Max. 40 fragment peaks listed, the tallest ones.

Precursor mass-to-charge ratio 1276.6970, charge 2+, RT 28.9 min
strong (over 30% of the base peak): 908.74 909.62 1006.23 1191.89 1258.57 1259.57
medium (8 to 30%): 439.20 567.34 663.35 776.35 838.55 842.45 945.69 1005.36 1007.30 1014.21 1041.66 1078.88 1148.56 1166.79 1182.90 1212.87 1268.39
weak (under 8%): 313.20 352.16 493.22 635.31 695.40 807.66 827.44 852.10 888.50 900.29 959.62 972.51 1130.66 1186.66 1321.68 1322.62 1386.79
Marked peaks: 842.45 y(7), 1166.79 y(10) +PLN, 945.69 y(17)(2+), 1014.21 y(18)(2+) +H, 1078.88 y(19)(2+) +E, 1191.89 y(21)(2+) +PE, 663.35 b(6), 972.51 b(9) +PVL, 1186.66 b(11) +LT, 1386.79 b(13) +EA, 1148.56 y(10)-H2O, 838.55 y(15)-H2O(2+), 1005.36 y(18)-H2O(2+), 1182.90 y(21)-H2O(2+), 635.31 a(6)
Ranked matches:
#1 VAPEEHPVLLTEAPLNPKANREK (90%)
PTMs: none; Matched intensity: 29%; Bonds covered: 8 of 22; Precursor neutral mass: 2551.379 Da; Residues whose order the peaks leave open: V1-A2, P3-E4, P7-L9, L10-T11, E12-A13, P14-N16, P17-K23

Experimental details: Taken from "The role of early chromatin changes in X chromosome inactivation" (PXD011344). The sample was obtained from Mus musculus. Recorded for this sample: strain: TX1072 female embryonic stem cell line or derived clone; material: embryonic stem cell nuclear extract; extract: anti-FLAG immunoprecipitation, on-bead digest. Protein digestion was performed with trypsin. Acquisition: HCD on Orbitrap Fusion. Fragment m/z values are accurate only to about 0.5.